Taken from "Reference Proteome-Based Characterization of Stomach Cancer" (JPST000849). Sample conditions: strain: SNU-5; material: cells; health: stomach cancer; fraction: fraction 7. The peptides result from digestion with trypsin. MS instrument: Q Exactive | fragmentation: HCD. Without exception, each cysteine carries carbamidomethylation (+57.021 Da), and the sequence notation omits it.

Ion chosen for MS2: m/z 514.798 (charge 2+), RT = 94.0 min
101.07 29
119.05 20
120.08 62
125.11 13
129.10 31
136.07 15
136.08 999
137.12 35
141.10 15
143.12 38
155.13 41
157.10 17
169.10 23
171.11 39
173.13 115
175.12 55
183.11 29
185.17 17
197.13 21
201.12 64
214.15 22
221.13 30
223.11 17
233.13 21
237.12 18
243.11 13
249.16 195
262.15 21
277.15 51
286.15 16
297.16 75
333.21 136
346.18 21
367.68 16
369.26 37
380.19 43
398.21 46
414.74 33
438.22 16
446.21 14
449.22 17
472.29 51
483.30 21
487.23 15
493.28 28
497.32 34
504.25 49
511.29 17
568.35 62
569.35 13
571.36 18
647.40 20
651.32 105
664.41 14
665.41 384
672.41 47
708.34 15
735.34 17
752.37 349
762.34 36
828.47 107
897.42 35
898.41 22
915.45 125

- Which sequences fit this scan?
  LSYPAQTLK[Label:13C(6)15N(2)] 99%

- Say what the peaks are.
  101.07 [immonium Q], 136.08 [immonium Y], 137.12 [y1-H2O], 141.10 [PA-CO internal], 155.13 [y1], 169.10 [PA internal], 173.13 [a2], 183.11 [b2-H2O], 201.12 [b2], 249.16 [y4 2+], 297.16 [PAQ internal], 333.21 [y6 2+], 346.18 [b3-H2O], 369.26 [y3], 398.21 [PAQT internal], 414.74 [y7 2+], 497.32 [y4], 511.29 [PAQTL internal], 568.35 [y5], 647.40 [y6-H2O], 665.41 [y6], 828.47 [y7]

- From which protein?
  Major facilitator superfamily domain-containing protein 10 (MFSD10, Q14728), residues 445 to 453.

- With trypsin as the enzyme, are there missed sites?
  None present.

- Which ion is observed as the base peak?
  Ion: immonium Y. m/z: 136.08. Corresponds to the immonium ion of tyrosine.